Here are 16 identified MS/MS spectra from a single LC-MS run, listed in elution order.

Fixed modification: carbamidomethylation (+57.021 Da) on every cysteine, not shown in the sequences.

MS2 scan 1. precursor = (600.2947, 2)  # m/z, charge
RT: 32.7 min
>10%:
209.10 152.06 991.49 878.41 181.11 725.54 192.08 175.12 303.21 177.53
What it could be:
1) HAIEMAEDRK, fairly high
Explained intensity: 64% | Protein match: Carbamoyl phosphate synthase large chain (carB, Q5LUX9) | Protein positions: 121-130 | Taxon: Ruegeria pomeroyi | Residues whose order the peaks leave open: H1-A2, E4-D8, R9-K10
Annotation:
m/z 181.11: a2
m/z 209.10: b2
m/z 303.21: y2
m/z 878.41: y7
m/z 991.49: y8

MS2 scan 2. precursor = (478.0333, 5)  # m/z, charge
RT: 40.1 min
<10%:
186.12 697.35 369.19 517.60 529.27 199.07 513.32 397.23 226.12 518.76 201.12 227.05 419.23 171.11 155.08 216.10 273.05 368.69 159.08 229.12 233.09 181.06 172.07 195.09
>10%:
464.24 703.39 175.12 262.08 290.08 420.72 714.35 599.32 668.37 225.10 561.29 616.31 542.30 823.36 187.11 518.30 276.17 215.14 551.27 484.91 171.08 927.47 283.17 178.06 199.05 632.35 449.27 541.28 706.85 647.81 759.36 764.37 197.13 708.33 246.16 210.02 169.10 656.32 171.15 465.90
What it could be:
1) CELTGKGPMTGNNVSHANNKTR, fairly high
Explained intensity: 41% | Protein match: Large ribosomal subunit protein bL28 (rpmB, Q5LUS9) | Protein positions: 5-26 | Taxon: Ruegeria pomeroyi | Residues whose order the peaks leave open: C1-E2, L3-M9, G11-V14, N19-K20
Annotation:
m/z 175.12: y1
m/z 262.08: a2
m/z 276.17: y2
m/z 283.17: internal KGP
m/z 290.08: b2
m/z 420.72: y7²⁺
m/z 464.24: y8²⁺
m/z 518.30: y4
m/z 632.35: y5
m/z 647.81: y12-NH3²⁺
m/z 656.32: y12²⁺
m/z 703.39: y6
m/z 706.85: y13²⁺
m/z 927.47: y8

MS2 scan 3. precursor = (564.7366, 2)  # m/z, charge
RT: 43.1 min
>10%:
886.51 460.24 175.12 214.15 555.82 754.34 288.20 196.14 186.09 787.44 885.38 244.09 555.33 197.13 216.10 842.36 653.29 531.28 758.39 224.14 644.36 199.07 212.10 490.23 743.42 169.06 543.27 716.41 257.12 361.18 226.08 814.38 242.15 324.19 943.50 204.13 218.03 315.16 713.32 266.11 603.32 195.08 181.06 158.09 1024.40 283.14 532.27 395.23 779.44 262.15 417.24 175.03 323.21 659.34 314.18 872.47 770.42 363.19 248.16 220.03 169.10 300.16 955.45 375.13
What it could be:
1) NEMTYEADR, high
Explained intensity: 23% | Protein match: Peptide O-xylosyltransferase (SPO3319, Q5LN93) | Protein positions: 469-477 | Taxon: Ruegeria pomeroyi | Residues whose order the peaks leave open: N1-E2, A7-D8
Annotation:
m/z 158.09: y1-NH3
m/z 175.12: y1
m/z 216.10: a2
m/z 226.08: b2-H2O
m/z 244.09: b2
m/z 361.18: y3
m/z 375.13: b3
m/z 490.23: y4
m/z 653.29: y5
m/z 754.34: y6
m/z 885.38: y7
Probably co-isolated: GQAEVIAPSEK [z=2] - b2 186.09, b3 257.12, y3 363.19, y4 460.24, y5 531.28, y6 644.36, y7 743.42, y8 872.47

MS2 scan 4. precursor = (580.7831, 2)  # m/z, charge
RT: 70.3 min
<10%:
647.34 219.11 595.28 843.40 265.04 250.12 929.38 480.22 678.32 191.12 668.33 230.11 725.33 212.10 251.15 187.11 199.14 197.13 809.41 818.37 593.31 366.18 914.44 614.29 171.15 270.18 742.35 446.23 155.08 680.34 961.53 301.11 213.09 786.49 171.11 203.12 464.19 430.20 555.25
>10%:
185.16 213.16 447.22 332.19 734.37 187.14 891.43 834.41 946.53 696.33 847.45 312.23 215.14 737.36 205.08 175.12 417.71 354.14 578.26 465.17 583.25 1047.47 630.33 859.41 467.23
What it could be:
1) ITQTDHLFAD, high
Explained intensity: 19% | Protein match: Peptide O-xylosyltransferase (SPO3319, Q5LN93) | Protein positions: 516-525 | Taxon: Ruegeria pomeroyi | Residues whose order the peaks leave open: T4-H6, A9-D10
Annotation:
m/z 187.14: a2
m/z 197.13: b2-H2O
m/z 205.08: y2
m/z 215.14: b2
m/z 447.22: y4-H2O
m/z 668.33: a6
m/z 678.32: b6-H2O
m/z 696.33: b6
m/z 809.41: b7
m/z 818.37: y7
m/z 1047.47: y9

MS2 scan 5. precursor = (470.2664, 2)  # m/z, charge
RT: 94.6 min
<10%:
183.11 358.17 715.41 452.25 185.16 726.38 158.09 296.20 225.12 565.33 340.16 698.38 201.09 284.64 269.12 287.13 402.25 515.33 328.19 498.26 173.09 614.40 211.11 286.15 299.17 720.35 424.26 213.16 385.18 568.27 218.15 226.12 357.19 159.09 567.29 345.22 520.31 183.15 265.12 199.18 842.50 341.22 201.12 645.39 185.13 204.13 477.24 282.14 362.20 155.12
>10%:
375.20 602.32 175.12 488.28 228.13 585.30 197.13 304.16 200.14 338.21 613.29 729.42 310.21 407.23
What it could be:
1) (pyro)-QLINIAER, high
Explained intensity: 77% | Protein match: C4-dicarboxylate transport transcriptional regulatory protein DctD (dctD-1, Q5LS76) | Protein positions: 351-358 | Taxon: Ruegeria pomeroyi | Residues whose order the peaks leave open: Q1-L2
Annotation:
m/z 158.09: y1-NH3
m/z 173.09: internal AE-CO
m/z 175.12: y1
m/z 185.13: internal IA
m/z 197.13: a2
m/z 200.14: internal IN-CO
m/z 201.09: internal AE
m/z 225.12: b2
m/z 228.13: internal IN
m/z 286.15: y2-H2O
m/z 287.13: y2-NH3
m/z 299.17: internal NIA
m/z 304.16: y2
m/z 310.21: a3
m/z 338.21: b3
m/z 341.22: internal LIN
m/z 357.19: y3-H2O
m/z 358.17: y3-NH3
m/z 375.20: y3
m/z 424.26: a4
m/z 452.25: b4
m/z 488.28: y4
m/z 565.33: b5
m/z 585.30: y5-NH3
m/z 602.32: y5
m/z 698.38: y6-NH3
m/z 715.41: y6

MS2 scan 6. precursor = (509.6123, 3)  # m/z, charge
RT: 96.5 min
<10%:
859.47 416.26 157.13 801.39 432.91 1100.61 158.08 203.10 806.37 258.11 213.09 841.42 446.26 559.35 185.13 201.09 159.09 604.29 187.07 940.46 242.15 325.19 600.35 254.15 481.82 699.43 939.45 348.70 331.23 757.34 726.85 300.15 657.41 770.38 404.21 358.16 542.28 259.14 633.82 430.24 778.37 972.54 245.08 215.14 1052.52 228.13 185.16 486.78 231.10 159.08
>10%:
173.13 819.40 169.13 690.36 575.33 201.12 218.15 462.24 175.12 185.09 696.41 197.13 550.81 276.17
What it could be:
1) ETPVGALYHIDALK, fairly high
Explained intensity: 16% | Protein match: Voltage-gated chloride channel family protein (SPO1208, Q5LU50) | Protein positions: 553-566 | Taxon: Ruegeria pomeroyi | Residues whose order the peaks leave open: E1-T2, G5-A6, A12-K14
Annotation:
m/z 203.10: a2
m/z 213.09: b2-H2O
m/z 231.10: b2
m/z 300.15: a3
m/z 331.23: y3
m/z 348.70: y6²⁺
m/z 430.24: y7²⁺
m/z 432.91: y12³⁺
m/z 446.26: y4
m/z 486.78: y8²⁺
m/z 550.81: y10²⁺
m/z 559.35: y5
m/z 600.35: y11²⁺
m/z 696.41: y6
m/z 859.47: y7
m/z 972.54: y8
m/z 1100.61: y10

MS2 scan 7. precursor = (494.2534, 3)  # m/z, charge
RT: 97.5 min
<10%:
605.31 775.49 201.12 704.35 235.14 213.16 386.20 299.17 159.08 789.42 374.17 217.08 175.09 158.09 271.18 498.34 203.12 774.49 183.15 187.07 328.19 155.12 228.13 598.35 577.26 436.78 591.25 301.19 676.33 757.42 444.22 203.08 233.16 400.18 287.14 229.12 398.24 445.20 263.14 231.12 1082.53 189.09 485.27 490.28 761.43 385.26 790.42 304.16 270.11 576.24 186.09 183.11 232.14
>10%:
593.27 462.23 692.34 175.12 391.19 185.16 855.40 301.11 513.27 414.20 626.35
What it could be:
1) VLDAGGLYVMASER, high
Explained intensity: 77% | Protein match: Protein translocase subunit SecA 1 (secA1, Q5LWK0) | Protein positions: 543-556 | Taxon: Ruegeria pomeroyi | Residues whose order the peaks leave open: V1-L2
Annotation:
m/z 158.09: y1-NH3
m/z 159.08: internal AS
m/z 175.09: internal MA-CO
m/z 175.12: y1
m/z 185.16: a2
m/z 186.09: internal AGG
m/z 187.07: internal DA
m/z 189.09: internal SE-CO
m/z 201.12: internal LD-CO
m/z 203.08: internal MA
m/z 203.12: internal VM-CO
m/z 213.16: b2
m/z 217.08: internal SE
m/z 228.13: internal GGL
m/z 229.12: internal LD
m/z 231.12: internal VM
m/z 235.14: internal YV-CO
m/z 263.14: internal YV
m/z 287.14: y2-NH3
m/z 299.17: internal AGGL
m/z 301.11: internal DAGG
m/z 304.16: y2
m/z 328.19: b3
m/z 374.17: y3-NH3
m/z 391.19: y3
m/z 444.22: y4-H2O
m/z 445.20: y4-NH3
m/z 462.23: y4
m/z 485.27: a6
m/z 513.27: b6
m/z 576.24: y5-NH3
m/z 593.27: y5
m/z 598.35: a7
m/z 626.35: b7
m/z 692.34: y6
m/z 855.40: y7
m/z 1082.53: y10

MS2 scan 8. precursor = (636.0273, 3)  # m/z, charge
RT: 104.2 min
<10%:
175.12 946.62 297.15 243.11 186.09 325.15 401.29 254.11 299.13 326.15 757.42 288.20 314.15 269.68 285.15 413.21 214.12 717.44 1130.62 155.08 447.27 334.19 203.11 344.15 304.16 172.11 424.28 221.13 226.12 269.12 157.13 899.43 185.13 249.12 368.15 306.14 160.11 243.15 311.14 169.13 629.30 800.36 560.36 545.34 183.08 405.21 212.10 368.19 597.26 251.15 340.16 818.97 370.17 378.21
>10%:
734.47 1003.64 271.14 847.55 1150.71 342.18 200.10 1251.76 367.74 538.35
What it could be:
1) AAQAAGGQTFGVIPVHLLR, high
Explained intensity: 80% | Protein match: Cytokinin riboside 5'-monophosphate phosphoribohydrolase (SPO2337, Q5LQZ5) | Protein positions: 54-72 | Taxon: Ruegeria pomeroyi | Residues whose order the peaks leave open: A1-Q3, G6-Q8, P14-V15
Annotation:
m/z 172.11: internal AQ-CO
m/z 175.12: y1
m/z 186.09: internal GQ
m/z 200.10: internal AQ
m/z 221.13: internal TF-CO
m/z 243.11: internal GGQ
m/z 243.15: a3
m/z 249.12: internal TF
m/z 251.15: internal HL
m/z 254.11: b3-NH3
m/z 269.68: y4²⁺
m/z 271.14: b3
m/z 288.20: y2
m/z 304.16: internal FGV
m/z 306.14: internal TFG
m/z 314.15: internal AGGQ
m/z 325.15: b4-NH3
m/z 334.19: internal PVH
m/z 342.18: b4
m/z 344.15: internal GGQT
m/z 367.74: y6²⁺
m/z 401.29: y3
m/z 405.21: internal TFGV
m/z 413.21: b5
m/z 424.28: y7²⁺
m/z 447.27: internal IPVH
m/z 538.35: y4
m/z 560.36: internal PVHLL
m/z 717.44: y6-NH3
m/z 734.47: y6
m/z 847.55: y7
m/z 946.62: y8
m/z 1003.64: y9
m/z 1150.71: y10
m/z 1251.76: y11

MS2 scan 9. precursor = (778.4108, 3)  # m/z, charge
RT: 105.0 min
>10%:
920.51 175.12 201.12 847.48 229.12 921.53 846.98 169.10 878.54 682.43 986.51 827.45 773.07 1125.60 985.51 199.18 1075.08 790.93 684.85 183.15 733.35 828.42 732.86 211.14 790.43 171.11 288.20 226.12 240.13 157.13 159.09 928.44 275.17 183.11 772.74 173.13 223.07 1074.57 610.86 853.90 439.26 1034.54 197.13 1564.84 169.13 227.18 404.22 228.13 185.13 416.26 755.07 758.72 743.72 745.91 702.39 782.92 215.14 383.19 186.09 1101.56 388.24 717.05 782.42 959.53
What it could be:
1) ANGGGHFLMLDRGEPVPLPSLR, fairly high
Explained intensity: 33% | Protein match: 2`,3`-cyclic-nucleotide 2`-phosphodiesterase, putative (SPO3542, Q5LMM1) | Protein positions: 530-551 | Taxon: Ruegeria pomeroyi | Residues whose order the peaks leave open: A1-N2, G3-H6, M9-D11, R12-E14, P15-V16, P17-S20
Annotation:
m/z 175.12: y1
m/z 186.09: b2
m/z 228.13: y4-NH3²⁺
m/z 288.20: y2
m/z 383.19: internal GEPV
m/z 610.86: y11²⁺
m/z 682.43: y6
m/z 772.74: parent-NH3³⁺
m/z 773.07: parent-NH3³⁺ 13C
m/z 790.43: y14²⁺
m/z 790.93: y14²⁺ 13C
m/z 846.98: y15²⁺
m/z 847.48: y15²⁺ 13C
m/z 878.54: y8
m/z 920.51: y16²⁺
m/z 1074.57: y20²⁺
m/z 1075.08: y20²⁺ 13C

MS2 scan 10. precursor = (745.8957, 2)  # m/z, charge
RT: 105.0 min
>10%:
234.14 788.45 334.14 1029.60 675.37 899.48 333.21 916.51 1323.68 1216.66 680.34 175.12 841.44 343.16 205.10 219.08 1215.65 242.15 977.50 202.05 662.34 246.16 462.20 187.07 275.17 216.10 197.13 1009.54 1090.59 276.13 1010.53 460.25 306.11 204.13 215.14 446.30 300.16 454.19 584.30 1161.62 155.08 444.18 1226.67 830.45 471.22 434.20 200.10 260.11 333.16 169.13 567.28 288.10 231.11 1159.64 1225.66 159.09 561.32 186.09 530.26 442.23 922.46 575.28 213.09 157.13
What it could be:
1) GAFGEIQLNDIVSK, high
Explained intensity: 43% | Protein match: DNA recombination protein RmuC homolog (SPO3361, Q5LN51) | Protein positions: 179-192 | Taxon: Ruegeria pomeroyi | Residues whose order the peaks leave open: G1-F3, S13-K14
Annotation:
m/z 234.14: y2
m/z 276.13: b3
m/z 300.16: internal GEI
m/z 333.16: b4
m/z 333.21: y3
m/z 334.14: internal FGE
m/z 343.16: internal LND
m/z 434.20: a5
m/z 442.23: internal NDIV
m/z 444.18: b5-H2O
m/z 446.30: y4
m/z 462.20: b5
m/z 471.22: internal QLND
m/z 561.32: y5
m/z 575.28: b6
m/z 675.37: y6
m/z 788.45: y7
m/z 899.48: y8-NH3
m/z 916.51: y8
m/z 1029.60: y9
m/z 1215.65: y11
m/z 1216.66: y11 13C
Probably co-isolated: AM(ox)SMAIDRPLLVEIGYGQAGK [z=3] - y2 204.13, b2 219.08, y3 275.17, b3 306.11, y5 460.25, y7 680.34, y9 922.46

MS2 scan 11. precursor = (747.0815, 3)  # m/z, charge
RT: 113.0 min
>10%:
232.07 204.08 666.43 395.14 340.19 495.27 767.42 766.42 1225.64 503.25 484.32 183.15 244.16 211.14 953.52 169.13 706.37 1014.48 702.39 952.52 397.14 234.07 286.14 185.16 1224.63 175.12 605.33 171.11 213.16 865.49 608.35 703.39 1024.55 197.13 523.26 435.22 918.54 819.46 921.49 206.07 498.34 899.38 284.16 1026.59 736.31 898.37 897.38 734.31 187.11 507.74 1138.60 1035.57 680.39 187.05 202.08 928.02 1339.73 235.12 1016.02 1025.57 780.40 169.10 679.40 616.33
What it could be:
1) GIDVDIPRDQLVVITGLSGSGK, fairly high
Explained intensity: 10% | Protein match: UvrABC system protein A (uvrA, Q5LRB1) | Protein positions: 19-40 | Taxon: Ruegeria pomeroyi | Residues whose order the peaks leave open: G1-I2, D5-V12, G16-L17, S18-K22
Annotation:
m/z 171.11: b2
m/z 187.11: y2-NH3
m/z 286.14: b3
m/z 435.22: y5
m/z 605.33: y7
m/z 706.37: y8
m/z 819.46: y9
m/z 918.54: y10
m/z 928.02: y18²⁺

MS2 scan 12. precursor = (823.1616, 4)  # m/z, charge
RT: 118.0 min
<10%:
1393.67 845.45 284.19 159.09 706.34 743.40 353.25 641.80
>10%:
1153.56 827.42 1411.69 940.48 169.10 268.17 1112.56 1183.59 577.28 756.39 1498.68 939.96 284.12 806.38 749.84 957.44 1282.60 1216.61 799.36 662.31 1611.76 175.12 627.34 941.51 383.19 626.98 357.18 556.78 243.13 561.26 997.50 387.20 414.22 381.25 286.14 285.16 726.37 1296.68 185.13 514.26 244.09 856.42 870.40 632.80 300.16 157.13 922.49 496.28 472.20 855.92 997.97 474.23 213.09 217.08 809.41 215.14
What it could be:
1) EREVLEALGDALDPAVLSEEPVSAHTSSPDR, high
Explained intensity: 83% | Protein match: Oligopeptide/dipeptide uptake family ABC transporter, periplasmic substrate-binding protein (yejA, Q5LMM6) | Protein positions: 408-438 | Taxon: Ruegeria pomeroyi | Residues whose order the peaks leave open: E1-V4, L8-D10, P14-A15, S18-E19, P21-V22, P29-D30
Annotation:
m/z 157.13: internal AL-CO
m/z 169.10: internal PA
m/z 175.12: y1
m/z 185.13: internal AL
m/z 213.09: internal DP
m/z 215.14: internal LE-CO
m/z 217.08: internal SE
m/z 243.13: internal LE
m/z 244.09: internal GDA
m/z 268.17: internal PAV
m/z 284.12: internal DPA
m/z 284.19: internal AVL
m/z 286.14: internal LGD
m/z 300.16: internal DAL
m/z 357.18: internal ALGD
m/z 381.25: internal PAVL
m/z 383.19: internal DPAV
m/z 387.20: y3
m/z 414.22: b7²⁺
m/z 474.23: y4
m/z 514.26: b4
m/z 556.78: b10²⁺
m/z 561.26: y5
m/z 577.28: y11²⁺
m/z 626.98: y18³⁺
m/z 627.34: b5
m/z 632.80: y12-H2O²⁺
m/z 641.80: y12²⁺
m/z 662.31: y6
m/z 749.84: y14²⁺
m/z 756.39: b6
m/z 799.36: y7
m/z 806.38: y15²⁺
m/z 809.41: b7-H2O
m/z 827.42: b7
m/z 855.92: y16²⁺
m/z 856.42: y16²⁺ 13C
m/z 870.40: y8
m/z 939.96: y18²⁺
m/z 957.44: y9
m/z 1112.56: b10
m/z 1153.56: y11
m/z 1183.59: b11
m/z 1282.60: y12
m/z 1296.68: b12
m/z 1411.69: b13
m/z 1498.68: y14
m/z 1611.76: y15

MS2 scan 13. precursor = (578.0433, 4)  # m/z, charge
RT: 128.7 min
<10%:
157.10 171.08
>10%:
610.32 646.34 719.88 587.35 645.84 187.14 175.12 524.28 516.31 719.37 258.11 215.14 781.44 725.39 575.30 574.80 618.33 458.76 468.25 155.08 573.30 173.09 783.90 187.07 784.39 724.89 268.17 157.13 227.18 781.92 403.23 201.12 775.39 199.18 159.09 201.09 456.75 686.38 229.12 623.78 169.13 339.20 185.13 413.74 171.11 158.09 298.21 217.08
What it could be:
1) AGEFPGLAEFAATMAARPAFQR, fairly high
Explained intensity: 44% | Protein match: glutathione transferase (SPO1257, Q5LU03) | Protein positions: 174-195 | Taxon: Ruegeria pomeroyi | Residues whose order the peaks leave open: A1-E3, F4-A8, A15-R17, P18-Q21
Annotation:
m/z 158.09: y1-NH3
m/z 175.12: y1
m/z 258.11: b3
m/z 268.17: internal PGL
m/z 339.20: internal PGLA
m/z 458.76: y8²⁺
m/z 468.25: internal PGLAE
m/z 524.28: y9²⁺
m/z 574.80: y10²⁺
m/z 610.32: y11²⁺
m/z 618.33: y5
m/z 645.84: y12²⁺
m/z 646.34: y12²⁺ 13C
m/z 719.37: y13²⁺
m/z 775.39: y14-NH3²⁺
m/z 783.90: y14²⁺

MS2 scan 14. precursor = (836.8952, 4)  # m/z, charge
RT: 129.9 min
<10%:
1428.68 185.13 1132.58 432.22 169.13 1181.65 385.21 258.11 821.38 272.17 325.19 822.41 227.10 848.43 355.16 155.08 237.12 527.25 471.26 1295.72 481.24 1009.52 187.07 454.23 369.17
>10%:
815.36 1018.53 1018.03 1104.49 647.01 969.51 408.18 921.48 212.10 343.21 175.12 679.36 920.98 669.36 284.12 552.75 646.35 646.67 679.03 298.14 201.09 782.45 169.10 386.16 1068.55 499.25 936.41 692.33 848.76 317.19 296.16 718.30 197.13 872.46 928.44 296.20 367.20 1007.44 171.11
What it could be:
1) YTPSTTFETFPFPEGLTPNIPADEYADAPR, fairly high
Explained intensity: 17% | Protein match: site-specific DNA-methyltransferase (adenine-specific) (SPO1926, Q5LS45) | Protein positions: 822-851 | Taxon: Ruegeria pomeroyi | Residues whose order the peaks leave open: Y1-T17, P18-I20, Y25-D27
Annotation:
m/z 175.12: y1
m/z 237.12: a2
m/z 272.17: y2
m/z 343.21: y3
m/z 552.75: y10²⁺
m/z 692.33: y6
m/z 821.38: y7
m/z 936.41: y8
m/z 1007.44: y9
m/z 1104.49: y10
m/z 1428.68: y13
Probably co-isolated: AGEGAIAVLPAEGATPPPIGTEVIQELDWERR [z=4] - b3 258.11, b5 386.16, b6 499.25, b8 669.36

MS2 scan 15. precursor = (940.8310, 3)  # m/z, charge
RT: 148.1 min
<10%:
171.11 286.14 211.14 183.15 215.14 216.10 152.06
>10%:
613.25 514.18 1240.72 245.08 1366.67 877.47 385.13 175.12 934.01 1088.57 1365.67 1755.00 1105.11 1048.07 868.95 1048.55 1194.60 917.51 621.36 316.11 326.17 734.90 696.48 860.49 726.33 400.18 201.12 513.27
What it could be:
1) (pyro)-QSADEVLDLLGVENNPILATAKELER, fairly high
Explained intensity: 68% | Protein match: Citrate synthase (gltA, Q5LRH1) | Protein positions: 323-348 | Taxon: Ruegeria pomeroyi | Residues whose order the peaks leave open: Q1-D4, D8-L9, G11-E13, P16-L18, A19-E25
Annotation:
m/z 171.11: internal LG
m/z 175.12: y1
m/z 183.15: internal PI-CO
m/z 211.14: internal PI
m/z 245.08: internal DE
m/z 286.14: internal GVE
m/z 316.11: internal ADE
m/z 385.13: b4
m/z 400.18: internal GVEN
m/z 514.18: b5
m/z 613.25: b6
m/z 726.33: b7
m/z 734.90: y13²⁺
m/z 877.47: y16²⁺
m/z 917.51: y8
m/z 934.01: y17²⁺
m/z 1048.07: y19²⁺
m/z 1240.72: y11

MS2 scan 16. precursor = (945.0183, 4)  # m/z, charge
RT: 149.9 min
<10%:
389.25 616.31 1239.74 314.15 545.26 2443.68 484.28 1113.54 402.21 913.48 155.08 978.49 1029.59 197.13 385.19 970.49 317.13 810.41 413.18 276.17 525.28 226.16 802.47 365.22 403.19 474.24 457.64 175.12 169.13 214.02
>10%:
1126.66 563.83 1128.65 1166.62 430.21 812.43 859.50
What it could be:
1) QMGIPVSVTPGVPSFAAAAAALGTELTLPGLGQSVVLTR, fairly high
Explained intensity: 75% | Protein match: Precorrin-4 C11-methyltransferase (cobM, Q5LPH7) | Protein positions: 99-137 | Taxon: Ruegeria pomeroyi | Residues whose order the peaks leave open: Q1-G3, P5-V8, P10-V12, P13-T27, G30-L31, Q33-V36
Annotation:
m/z 155.08: internal PG
m/z 169.13: internal PV-CO
m/z 175.12: y1
m/z 197.13: internal PV
m/z 276.17: y2
m/z 317.13: b3
m/z 389.25: y3
m/z 403.19: internal PSFA
m/z 413.18: b4-NH3
m/z 430.21: b4
m/z 474.24: internal PSFAA
m/z 484.28: internal PVSVT
m/z 563.83: y11²⁺
m/z 802.47: y7
m/z 812.43: b8
m/z 859.50: y8
m/z 913.48: b9
m/z 1029.59: y10
m/z 1126.66: y11
m/z 1166.62: b12
m/z 1239.74: y12

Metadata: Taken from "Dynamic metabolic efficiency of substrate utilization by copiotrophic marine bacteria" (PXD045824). Species in the dataset: Alteromonas macleodii and Ruegeria pomeroyi DSS-3. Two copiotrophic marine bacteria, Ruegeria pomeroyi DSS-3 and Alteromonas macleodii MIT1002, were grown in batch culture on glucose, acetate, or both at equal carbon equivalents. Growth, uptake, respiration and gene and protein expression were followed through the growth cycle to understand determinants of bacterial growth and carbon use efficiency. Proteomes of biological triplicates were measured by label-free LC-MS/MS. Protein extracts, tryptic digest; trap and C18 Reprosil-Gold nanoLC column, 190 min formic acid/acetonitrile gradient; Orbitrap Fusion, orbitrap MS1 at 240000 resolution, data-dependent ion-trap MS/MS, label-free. Sample conditions: strain: DSS-3; material: cells; medium: acetate. The sample was digested using trypsin. Analysis was carried out on Orbitrap Fusion.